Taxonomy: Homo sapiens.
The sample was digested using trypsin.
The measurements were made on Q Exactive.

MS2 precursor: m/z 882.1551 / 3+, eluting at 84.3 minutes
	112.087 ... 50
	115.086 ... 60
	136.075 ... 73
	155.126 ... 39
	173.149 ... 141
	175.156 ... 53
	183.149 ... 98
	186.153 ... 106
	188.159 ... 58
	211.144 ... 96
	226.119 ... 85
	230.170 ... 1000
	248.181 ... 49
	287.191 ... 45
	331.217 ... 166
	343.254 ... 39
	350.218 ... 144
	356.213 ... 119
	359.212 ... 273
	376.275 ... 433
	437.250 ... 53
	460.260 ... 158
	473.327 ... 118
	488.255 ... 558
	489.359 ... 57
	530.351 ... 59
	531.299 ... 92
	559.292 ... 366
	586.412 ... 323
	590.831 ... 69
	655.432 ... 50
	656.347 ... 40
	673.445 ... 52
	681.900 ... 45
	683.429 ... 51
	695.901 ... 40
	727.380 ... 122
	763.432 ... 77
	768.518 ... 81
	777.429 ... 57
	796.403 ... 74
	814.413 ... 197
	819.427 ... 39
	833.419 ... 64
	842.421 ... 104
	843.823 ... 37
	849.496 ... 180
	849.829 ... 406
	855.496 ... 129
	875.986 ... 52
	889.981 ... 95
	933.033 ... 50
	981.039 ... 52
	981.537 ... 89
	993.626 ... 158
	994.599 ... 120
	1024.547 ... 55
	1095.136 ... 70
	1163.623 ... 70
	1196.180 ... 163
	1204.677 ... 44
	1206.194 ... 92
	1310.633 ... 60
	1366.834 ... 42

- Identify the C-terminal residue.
  Lysine, symbol K.

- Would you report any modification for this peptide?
  Yes. To report: a TMT 6/10/11-plex tag on the N-terminus, phosphorylation on S16 and a TMT 6/10/11-plex tag on K19.

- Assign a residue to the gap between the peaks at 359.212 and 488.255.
  The spacing of 129.043 matches glutamate (E), whose residue mass is 129.043.

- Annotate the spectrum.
  376.275,y1 +K[TMT6plex]
489.359,y2 +L
586.412,y3 +P
359.212,b1 +[TMT6plex]-E
488.255,b2 +E
559.292,b3 +A
656.347,b4 +P
727.380,b5 +A
814.413,b6 +S
1024.547,b8 +PL
590.831,b9 2+ +R
695.901,b11 2+ +PL
777.429,b12 2+ +Y
889.981,b14 2+ +PQ
655.432,y4-H3PO4
768.518,y5-H3PO4
993.626,y7-H3PO4
1366.834,y10-H3PO4
994.599,y16-H3PO4 2+
796.403,b6-H2O
1163.623,b9-NH3
981.039,b16-H3PO4 2+
331.217,a1
460.260,a2
531.299,a3
849.496,p-H3PO4 3+
183.149,int. PL-CO
211.144,int. PL
226.119,int. PQ
112.087,R-NH3 immonium
136.075,Y immonium
230.170,intact tag
849.829,p-H3PO4 3+ 13C
981.537,b16-H3PO4 2+ 13C

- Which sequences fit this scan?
  [TMT6plex]-EEAPASPLRPLYPQIS[Phospho]PLK[TMT6plex]
Confidence: secure

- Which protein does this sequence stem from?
  Forkhead box protein K1 (FOXK1, P85037), residues 208 to 226.